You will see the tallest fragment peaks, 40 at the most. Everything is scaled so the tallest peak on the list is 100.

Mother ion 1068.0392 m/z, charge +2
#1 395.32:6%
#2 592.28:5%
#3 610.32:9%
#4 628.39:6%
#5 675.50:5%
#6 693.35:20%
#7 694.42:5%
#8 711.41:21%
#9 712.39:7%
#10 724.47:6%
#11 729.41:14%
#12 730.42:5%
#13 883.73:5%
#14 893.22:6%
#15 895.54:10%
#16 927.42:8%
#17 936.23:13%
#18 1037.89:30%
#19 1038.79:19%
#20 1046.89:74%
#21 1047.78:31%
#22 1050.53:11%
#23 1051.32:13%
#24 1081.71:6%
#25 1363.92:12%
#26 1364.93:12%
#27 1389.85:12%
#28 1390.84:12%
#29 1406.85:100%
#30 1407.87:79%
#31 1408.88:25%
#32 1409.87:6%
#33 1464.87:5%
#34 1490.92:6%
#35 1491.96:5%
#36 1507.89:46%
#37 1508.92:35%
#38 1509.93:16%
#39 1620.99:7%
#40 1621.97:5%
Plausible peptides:
* TYSYLTPDLWK[+43.0058]ETVFTK (0.85)
Elemental formula: C101H147N21O30; Calculated mass: 2134.0623 Da; Precursor error: +0.7 ppm; Intensity explained: 57%; Cleavages seen: 8 of 16; Order not fixed by the main ion series: T1-Y2, S3-Y4, P7-L9, E12-V14, F15-K17
Annotation: 395.32 y3+ | 724.47 y6+ | 895.54 y7+ | 1081.71 y8+ | 1406.85 y11+ | 1507.89 y12+ | 1620.99 y13+ | 936.23 y15++ | 628.39 b5+ | 729.41 b6+ | 1389.85 y11-NH3+ | 1490.92 y12-NH3+ | 883.73 y14-H2O++ | 610.32 b5-H2O+ | 711.41 b6-H2O+ | 730.42 b6+ M+1 | 1390.84 y11-NH3+ M+1 | 1407.87 y11+ M+1 | 1491.96 y12-NH3+ M+1 | 1508.92 y12+ M+1 | 1621.97 y13+ M+1

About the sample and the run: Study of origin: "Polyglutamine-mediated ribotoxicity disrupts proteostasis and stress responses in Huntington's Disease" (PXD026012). The study covers Homo sapiens and Mus musculus. The sample: method: CID, ion trap MS/MS peak list (MaxQuant). Digestion of the proteins employed trypsin. Low-resolution MS/MS; allow 0.5 m/z on fragment masses.